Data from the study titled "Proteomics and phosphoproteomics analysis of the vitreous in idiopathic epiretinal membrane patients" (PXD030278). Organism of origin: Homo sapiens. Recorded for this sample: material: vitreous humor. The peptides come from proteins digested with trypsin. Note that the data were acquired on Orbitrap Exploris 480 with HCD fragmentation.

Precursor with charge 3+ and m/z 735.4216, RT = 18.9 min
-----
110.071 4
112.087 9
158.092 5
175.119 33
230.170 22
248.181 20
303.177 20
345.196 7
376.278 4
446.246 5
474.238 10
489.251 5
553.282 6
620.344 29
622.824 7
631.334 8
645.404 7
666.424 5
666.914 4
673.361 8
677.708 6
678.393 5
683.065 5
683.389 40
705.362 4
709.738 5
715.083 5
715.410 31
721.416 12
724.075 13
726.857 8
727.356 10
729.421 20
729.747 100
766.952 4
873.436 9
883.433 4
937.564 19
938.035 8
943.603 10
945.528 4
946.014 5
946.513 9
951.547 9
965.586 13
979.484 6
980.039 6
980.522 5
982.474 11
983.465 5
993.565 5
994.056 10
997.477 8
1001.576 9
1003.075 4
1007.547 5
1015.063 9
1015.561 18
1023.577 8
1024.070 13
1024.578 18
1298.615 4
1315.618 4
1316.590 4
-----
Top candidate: [+229.1629]-QK[+229.1629]VEPLRAELQEGAR plus a sodium ion in place of a proton (+21.982 Da), site not determined - tentative
Observed mass: 2203.243 Da
Annotation:
175.119	y1 +R
303.177	y3 +GA
673.361	y6 +LQE
873.436	y8 +AE
620.344	y11 2+ +PLR
965.586	b4
666.424	b7 2+ +PLR
951.547	b12 2+
980.039	b13 2+ +G
1015.561	b14 2+ +A
158.092	y1-NH3
729.421	parent-H2O 3+
729.747	parent-NH3 3+
112.087	Imm-R-NH3
230.170	whole tag